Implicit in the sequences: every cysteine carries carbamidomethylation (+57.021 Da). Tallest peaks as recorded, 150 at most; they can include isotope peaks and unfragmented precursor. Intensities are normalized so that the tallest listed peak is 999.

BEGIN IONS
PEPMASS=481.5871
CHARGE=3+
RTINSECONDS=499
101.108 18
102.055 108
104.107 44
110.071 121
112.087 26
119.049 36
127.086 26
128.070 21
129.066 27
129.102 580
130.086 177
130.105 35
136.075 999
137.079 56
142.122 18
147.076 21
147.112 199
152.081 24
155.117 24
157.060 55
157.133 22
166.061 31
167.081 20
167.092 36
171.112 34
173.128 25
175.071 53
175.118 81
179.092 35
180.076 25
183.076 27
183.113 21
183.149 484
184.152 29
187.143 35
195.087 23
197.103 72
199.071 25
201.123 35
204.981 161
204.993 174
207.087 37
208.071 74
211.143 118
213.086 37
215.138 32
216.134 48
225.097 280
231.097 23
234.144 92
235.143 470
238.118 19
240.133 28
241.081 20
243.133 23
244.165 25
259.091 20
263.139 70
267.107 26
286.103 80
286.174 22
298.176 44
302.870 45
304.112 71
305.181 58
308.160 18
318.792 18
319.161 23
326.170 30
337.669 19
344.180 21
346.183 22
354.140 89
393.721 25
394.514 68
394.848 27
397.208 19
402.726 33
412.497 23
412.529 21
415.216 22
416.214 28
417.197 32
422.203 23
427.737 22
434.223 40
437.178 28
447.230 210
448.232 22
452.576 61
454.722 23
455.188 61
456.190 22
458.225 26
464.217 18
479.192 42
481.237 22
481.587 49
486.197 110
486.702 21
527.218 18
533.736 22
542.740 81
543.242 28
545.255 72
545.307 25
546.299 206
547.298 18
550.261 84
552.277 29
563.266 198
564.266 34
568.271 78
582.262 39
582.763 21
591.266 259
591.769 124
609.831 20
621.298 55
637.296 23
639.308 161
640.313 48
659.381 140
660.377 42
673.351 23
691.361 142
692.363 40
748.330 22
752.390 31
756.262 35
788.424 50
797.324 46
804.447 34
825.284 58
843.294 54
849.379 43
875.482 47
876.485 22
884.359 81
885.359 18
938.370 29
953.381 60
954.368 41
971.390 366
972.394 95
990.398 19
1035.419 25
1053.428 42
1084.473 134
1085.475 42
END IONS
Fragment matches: [(147.112, "y1 +K"), (234.144, "y2 +S"), (305.181, "y3 +A"), (434.223, "y4 +E"), (563.266, "y5 +E"), (691.361, "y6 +K"), (346.183, "y6++"), (804.447, "y7 +I"), (402.726, "y7++"), (875.482, "y8 +A"), (545.307, "y10++ +TL"), (609.831, "y11++ +E"), (452.576, "y12+++ +H"), (225.097, "b2 +SH"), (354.140, "b3 +E"), (455.188, "b4 +T"), (568.271, "b5 +L"), (639.308, "b6 +A"), (752.390, "b7 +I"), (129.102, "y1-H2O"), (130.086, "y1-NH3"), (216.134, "y2-H2O"), (416.214, "y4-H2O"), (417.197, "y4-NH3"), (545.255, "y5-H2O"), (673.351, "y6-H2O"), (337.669, "y6-NH3++"), (393.721, "y7-H2O++"), (207.087, "b2-H2O"), (437.178, "b4-H2O"), (550.261, "b5-H2O"), (621.298, "b6-H2O"), (197.103, "a2"), (481.587, "precursor+++"), (286.174, "int(TLA)"), (326.170, "int(ETL-H2O)"), (344.180, "int(ETL)"), (415.216, "int(ETLA)"), (458.225, "int(KEEA)"), (481.237, "int(HETL)"), (101.108, "imm K"), (102.055, "imm E"), (110.071, "imm H"), (130.105, "y1-H2O iso1"), (456.190, "b4 iso1"), (564.266, "y5 iso1"), (640.313, "b6 iso1"), (692.363, "y6 iso1"), (876.485, "y8 iso1")]
ID: SHETLAIKEEASK
Confidence: high
Other candidates: none
Monoisotopic mass: 1441.7413 Da; Precursor mass error: -1.2 ppm; Explained intensity: 34%; Bond coverage: 12 of 12; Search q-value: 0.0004; Taxon: Mus musculus

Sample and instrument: The sample is from Mus musculus. The sample: treatment: anti-MCCA antibody pull-down. Protein cleavage by trypsin. Fragmentation was carried out by HCD, with Q Exactive as the instrument.